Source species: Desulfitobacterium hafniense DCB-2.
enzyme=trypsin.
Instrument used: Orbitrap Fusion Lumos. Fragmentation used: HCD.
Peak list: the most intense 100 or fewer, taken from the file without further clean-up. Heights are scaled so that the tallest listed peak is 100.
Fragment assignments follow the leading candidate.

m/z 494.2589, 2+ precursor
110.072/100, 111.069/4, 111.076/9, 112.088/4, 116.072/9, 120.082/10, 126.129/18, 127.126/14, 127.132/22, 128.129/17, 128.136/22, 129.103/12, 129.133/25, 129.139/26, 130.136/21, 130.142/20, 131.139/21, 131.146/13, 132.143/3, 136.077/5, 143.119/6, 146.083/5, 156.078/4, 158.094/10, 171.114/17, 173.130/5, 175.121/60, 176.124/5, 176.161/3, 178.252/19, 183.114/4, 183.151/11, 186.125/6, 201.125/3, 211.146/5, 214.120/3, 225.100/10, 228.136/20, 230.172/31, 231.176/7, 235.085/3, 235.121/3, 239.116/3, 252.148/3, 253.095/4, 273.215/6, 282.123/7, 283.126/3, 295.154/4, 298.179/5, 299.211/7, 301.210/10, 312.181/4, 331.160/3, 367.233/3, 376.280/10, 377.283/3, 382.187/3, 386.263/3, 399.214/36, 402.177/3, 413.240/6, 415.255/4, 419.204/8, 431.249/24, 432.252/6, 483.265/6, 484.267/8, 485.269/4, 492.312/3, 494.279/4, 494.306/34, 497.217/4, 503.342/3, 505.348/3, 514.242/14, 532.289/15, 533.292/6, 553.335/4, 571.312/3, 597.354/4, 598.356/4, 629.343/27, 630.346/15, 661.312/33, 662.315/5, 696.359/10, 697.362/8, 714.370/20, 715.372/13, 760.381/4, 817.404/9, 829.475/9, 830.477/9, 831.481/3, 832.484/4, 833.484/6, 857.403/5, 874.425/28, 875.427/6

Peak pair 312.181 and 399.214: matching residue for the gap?
The two peaks differ by 87.033; this matches serine (S), residue mass 87.032.

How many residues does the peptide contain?
Number of residues: 9.

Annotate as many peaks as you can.
175.121: y(1) +R, 312.181: y(2) +H, 399.214: y(3) +S, 514.242: y(4) +D, 661.312: y(5) +F, 331.160: y(5)(2+), 760.381: y(6) +V, 817.404: y(7) +G, 874.425: y(8) +G, 171.114: b(2) +LG, 228.136: b(3) +G, 158.094: y(1)-NH3, 295.154: y(2)-NH3, 382.187: y(3)-NH3, 497.217: y(4)-NH3, 857.403: y(8)-NH3, 143.119: a(2), 214.120: internal GGV, 225.100: internal SH, 110.072: imm H, 112.088: imm R-NH3, 120.082: imm F, 126.129: tag reporter, 127.126: tag reporter, 127.132: tag reporter, 128.129: tag reporter, 128.136: tag reporter, 129.133: tag reporter, 129.139: tag reporter, 130.136: tag reporter, 130.142: tag reporter, 131.139: tag reporter, 131.146: tag reporter, 111.076: imm H isotope, 132.143: tag reporter isotope, 176.124: y(1) isotope, 662.315: y(5) isotope, 875.427: y(8) isotope

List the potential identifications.
LGGVFDSHR (99%)

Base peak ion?
That's imm H at m/z 110.072, in other words the immonium ion of histidine.

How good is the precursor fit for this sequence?
m/z calculated: 494.2540. Resulting error: +10.0 ppm.

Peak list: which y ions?
y1, y2, y3, y4, y5, y6, y7 and y8.

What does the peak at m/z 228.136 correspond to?
Peak m/z 228.136 -> b(3): the first 3 residues (LGG), charge 1+.